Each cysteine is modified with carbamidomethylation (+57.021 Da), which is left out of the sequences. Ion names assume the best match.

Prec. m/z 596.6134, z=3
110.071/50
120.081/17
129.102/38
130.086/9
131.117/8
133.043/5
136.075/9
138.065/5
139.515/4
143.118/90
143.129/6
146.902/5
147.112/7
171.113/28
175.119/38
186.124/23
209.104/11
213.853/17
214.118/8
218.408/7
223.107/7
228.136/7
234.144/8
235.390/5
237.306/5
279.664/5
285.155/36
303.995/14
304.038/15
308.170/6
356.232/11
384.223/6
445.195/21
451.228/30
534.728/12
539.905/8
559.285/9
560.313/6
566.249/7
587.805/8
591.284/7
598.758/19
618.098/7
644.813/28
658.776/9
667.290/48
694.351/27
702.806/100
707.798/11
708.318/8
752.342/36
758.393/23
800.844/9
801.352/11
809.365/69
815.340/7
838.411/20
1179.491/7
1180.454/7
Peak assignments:
immonium H	110.071
immonium F	120.081
immonium C(cam)	133.043
a2	143.118
b2	171.113
y1	175.119
int. NV-CO	186.124
int. AH	209.104
int. NV	214.118
int. IN	228.136
b3	285.155
int. VAH	308.170
b4	384.223
y3	451.228
y8(2+)	534.728
y9(2+)	598.758
y10-NH3(2+)	658.776
y10(2+)	667.290
y11(2+)	702.806
y12(2+)	752.342
y13-NH3(2+)	800.844
y13-NH3(2+)+i	801.352
y13(2+)	809.365
y9-NH3	1179.491
Putative peptide: GINVAHQCGERDFER (prob. 0.99)
Formula: C73H114N26O25S
Mass error: +0.8 ppm
Intensity explained: 64%
Bond coverage: 8 of 14
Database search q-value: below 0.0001
From protein: UDP-N-acetylglucosamine--N-acetylmuramyl-(pentapeptide) pyrophosphoryl-undecaprenol N-acetylglucosamine transferase (murG, A0AAI8ML23)
Residues: 202-216
Taxon: Helicobacter cinaedi
Precursor neutral mass: 1786.818 Da
Order not fixed by the main ion series: G1-I2, C8-D12, F13-E14

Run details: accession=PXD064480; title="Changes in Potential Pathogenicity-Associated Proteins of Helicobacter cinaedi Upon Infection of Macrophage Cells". Sample origin: Helicobacter cinaedi CCUG 18818 = ATCC BAA-847. The sample: strain: ATCC BAA-847. Protein digestion was performed with trypsin. The spectra were recorded on Q Exactive HF.